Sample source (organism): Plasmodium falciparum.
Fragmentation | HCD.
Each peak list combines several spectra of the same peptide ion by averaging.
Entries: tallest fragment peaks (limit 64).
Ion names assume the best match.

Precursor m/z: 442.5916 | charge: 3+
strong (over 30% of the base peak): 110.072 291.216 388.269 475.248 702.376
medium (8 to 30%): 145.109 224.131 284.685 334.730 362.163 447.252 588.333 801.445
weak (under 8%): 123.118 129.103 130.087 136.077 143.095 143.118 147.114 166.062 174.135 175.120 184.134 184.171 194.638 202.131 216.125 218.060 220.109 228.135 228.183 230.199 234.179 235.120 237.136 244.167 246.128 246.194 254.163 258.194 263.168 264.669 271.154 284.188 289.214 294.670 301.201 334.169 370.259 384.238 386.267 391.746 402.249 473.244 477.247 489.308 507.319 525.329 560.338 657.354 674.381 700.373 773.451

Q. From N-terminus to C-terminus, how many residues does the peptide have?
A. A total of 9 residues.

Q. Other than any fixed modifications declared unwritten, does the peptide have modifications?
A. Yes, report an iTRAQ 4-plex tag on the N-terminus, carbamidomethylation on C2 and an iTRAQ 4-plex tag on K9.

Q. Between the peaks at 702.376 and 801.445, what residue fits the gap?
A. The observed gap, 99.069, agrees with the residue mass of valine (V), 99.068.

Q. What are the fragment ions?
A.
291.216 → y(1) +K(+144.10)
388.269 → y(2) +P
194.638 → y(2)++
525.329 → y(3) +H
263.168 → y(3)++
202.131 → b(1) +(+144.10)-G
362.163 → b(2) +C(+57.02)
475.248 → b(3) +I
588.333 → b(4) +L
702.376 → b(5) +N
801.445 → b(6) +V
370.259 → y(2)-H2O
507.319 → y(3)-H2O
174.135 → a(1)
334.169 → a(2)
447.252 → a(3)
560.338 → a(4)
674.381 → a(5)
773.451 → a(6)
228.135 → internal LN
235.120 → internal HP
237.136 → internal VH
110.072 → imm. H
145.109 → tag ion

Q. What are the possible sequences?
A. {"(+144.10)-GC(+57.02)ILNVHPK(+144.10)": "99%"}

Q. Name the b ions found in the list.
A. b1, b2, b3, b4, b5 and b6.

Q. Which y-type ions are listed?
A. y1, y2 and y3.

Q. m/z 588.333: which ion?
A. Identity of m/z 588.333: b(4) - the first 4 residues (GCIL), charge 1+.